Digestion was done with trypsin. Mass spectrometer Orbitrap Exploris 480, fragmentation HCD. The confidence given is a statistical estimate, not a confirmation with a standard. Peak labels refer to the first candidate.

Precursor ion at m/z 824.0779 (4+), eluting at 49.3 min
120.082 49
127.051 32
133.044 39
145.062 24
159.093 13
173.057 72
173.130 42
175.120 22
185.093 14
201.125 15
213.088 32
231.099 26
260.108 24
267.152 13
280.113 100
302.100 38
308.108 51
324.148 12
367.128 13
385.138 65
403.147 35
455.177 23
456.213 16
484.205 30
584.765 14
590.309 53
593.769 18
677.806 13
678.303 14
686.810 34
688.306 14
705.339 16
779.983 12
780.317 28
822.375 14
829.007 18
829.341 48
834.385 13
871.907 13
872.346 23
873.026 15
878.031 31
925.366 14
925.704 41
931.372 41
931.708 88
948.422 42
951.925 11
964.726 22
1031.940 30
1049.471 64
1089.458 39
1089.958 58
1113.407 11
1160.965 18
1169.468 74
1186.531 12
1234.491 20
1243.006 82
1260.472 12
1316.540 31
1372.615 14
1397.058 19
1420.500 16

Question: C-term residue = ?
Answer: That is arginine (R).

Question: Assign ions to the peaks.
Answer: {"175.120": "y1", "590.309": "y4", "705.339": "y5", "834.385": "y6", "948.422": "y7", "1049.471": "y8", "1186.531": "y9", "593.769": "y9++", "1372.615": "y10", "686.810": "y10++", "822.375": "y12++", "871.907": "y13++", "951.925": "y14++", "1031.940": "y15++", "1089.458": "y16++", "1169.468": "y17++", "779.983": "y17+++", "1243.006": "y18++", "829.007": "y18+++", "1316.540": "y19++", "878.031": "y19+++", "931.372": "y20+++", "173.057": "b2", "302.100": "b3", "403.147": "b4", "688.306": "y5-NH3", "584.765": "y9-H2O++", "677.806": "y10-H2O++", "1160.965": "y17-NH3++", "1234.491": "y18-NH3++", "385.138": "b4-H2O", "484.205": "b5-H2O", "145.062": "a2", "173.130": "internal TV-CO", "201.125": "internal TV", "213.088": "internal ET-H2O", "231.099": "internal ET", "260.108": "internal VC(cam)", "280.113": "internal C(cam)F-CO", "308.108": "internal C(cam)F", "324.148": "internal WH", "455.177": "internal C(cam)FF", "120.082": "imm F", "133.044": "imm C(cam)", "159.093": "imm W", "678.303": "y10-H2O++ M+1", "780.317": "y17+++ M+1", "829.341": "y18+++ M+1", "931.708": "y20+++ M+1", "1089.958": "y16++ M+1"}

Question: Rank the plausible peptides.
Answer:
1. GDETVC(cam)FFC(cam)DC(cam)C(cam)VRDWHTNEDTWQR: 99%

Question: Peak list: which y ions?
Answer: y1, y4, y5, y6, y7, y8, y9, y10, y12, y13, y14, y15, y16, y17, y18, y19 and y20.

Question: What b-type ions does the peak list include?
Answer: b2, b3 and b4.